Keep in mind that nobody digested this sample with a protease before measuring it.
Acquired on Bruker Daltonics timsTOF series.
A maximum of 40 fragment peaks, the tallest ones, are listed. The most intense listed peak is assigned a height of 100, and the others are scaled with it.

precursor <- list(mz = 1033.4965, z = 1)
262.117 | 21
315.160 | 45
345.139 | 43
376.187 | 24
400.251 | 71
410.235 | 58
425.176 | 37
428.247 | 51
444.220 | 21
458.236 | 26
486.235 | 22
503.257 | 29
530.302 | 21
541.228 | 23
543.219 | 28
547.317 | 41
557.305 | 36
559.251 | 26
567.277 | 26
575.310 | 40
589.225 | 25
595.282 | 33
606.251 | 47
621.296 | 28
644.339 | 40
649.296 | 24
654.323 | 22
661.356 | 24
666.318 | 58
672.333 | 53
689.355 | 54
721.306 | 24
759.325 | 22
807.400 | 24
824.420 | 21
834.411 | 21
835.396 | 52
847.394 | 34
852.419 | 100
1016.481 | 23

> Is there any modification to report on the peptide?
No modifications to list.

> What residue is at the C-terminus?
Tyrosine, Y.

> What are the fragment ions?
262.12 (internal FN), 315.16 (b4), 345.14 (y2), 400.25 (a5), 410.24 (b5-H2O), 425.18 (internal FNY), 428.25 (b5), 547.32 (a6), 557.31 (b6-H2O), 575.31 (b6), 589.23 (y4-NH3), 606.25 (y4), 661.36 (a7), 672.33 (b7-NH3), 689.36 (b7), 759.33 (y6-NH3), 824.42 (a8), 834.41 (b8-H2O), 835.40 (b8-NH3), 847.39 (y7), 852.42 (b8), 1016.48 (p-NH3)

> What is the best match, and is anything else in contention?
SVAGIFNYY 99%

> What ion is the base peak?
Identity of m/z 852.419: b8 - the first 8 residues (SVAGIFNY), charge 1+.

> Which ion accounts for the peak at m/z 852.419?
You are looking at b8 at m/z 852.419, which corresponds to the first 8 residues (SVAGIFNY), charge 1+.